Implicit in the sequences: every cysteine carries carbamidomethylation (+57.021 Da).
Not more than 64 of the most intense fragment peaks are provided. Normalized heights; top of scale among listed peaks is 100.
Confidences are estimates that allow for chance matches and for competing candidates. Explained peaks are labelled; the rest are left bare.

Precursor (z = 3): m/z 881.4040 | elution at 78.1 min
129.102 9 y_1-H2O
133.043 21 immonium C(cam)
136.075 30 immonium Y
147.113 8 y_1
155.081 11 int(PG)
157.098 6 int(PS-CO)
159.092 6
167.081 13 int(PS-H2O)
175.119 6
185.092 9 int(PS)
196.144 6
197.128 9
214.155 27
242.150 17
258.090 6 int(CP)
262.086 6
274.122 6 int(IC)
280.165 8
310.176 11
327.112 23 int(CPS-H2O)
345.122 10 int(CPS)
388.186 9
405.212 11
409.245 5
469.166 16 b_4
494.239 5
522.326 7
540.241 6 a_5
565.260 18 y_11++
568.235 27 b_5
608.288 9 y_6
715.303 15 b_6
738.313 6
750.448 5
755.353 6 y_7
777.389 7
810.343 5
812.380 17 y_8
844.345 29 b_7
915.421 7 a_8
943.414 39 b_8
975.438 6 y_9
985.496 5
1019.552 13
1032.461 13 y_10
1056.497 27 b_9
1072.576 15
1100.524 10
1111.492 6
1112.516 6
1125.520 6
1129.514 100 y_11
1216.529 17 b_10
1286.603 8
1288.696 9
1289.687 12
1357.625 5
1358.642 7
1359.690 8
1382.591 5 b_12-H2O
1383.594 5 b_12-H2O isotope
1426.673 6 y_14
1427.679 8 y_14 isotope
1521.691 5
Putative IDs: {"SDEHVFEVICPSIPGYGFSEASSK": "highly likely"}
PTMs: only the fixed ones
Mass error: -4.0 ppm
Cleavages seen: 14 of 23
Protein: Epoxide hydrolase 1 (EPHX1, P07099)
Location: 173-196
Order taken from the database: S1-H4, P11-I13, S19-S23

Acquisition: The specimen is from Homo sapiens. Experimental condition: clinical group: histologically normal; time: adult; material: gallbladder; extract: basic reversed-phase peptide fractionation; method: basic reversed-phase fractionation, LTQ Orbitrap Elite; fraction: 15. Ion dissociation was performed by HCD.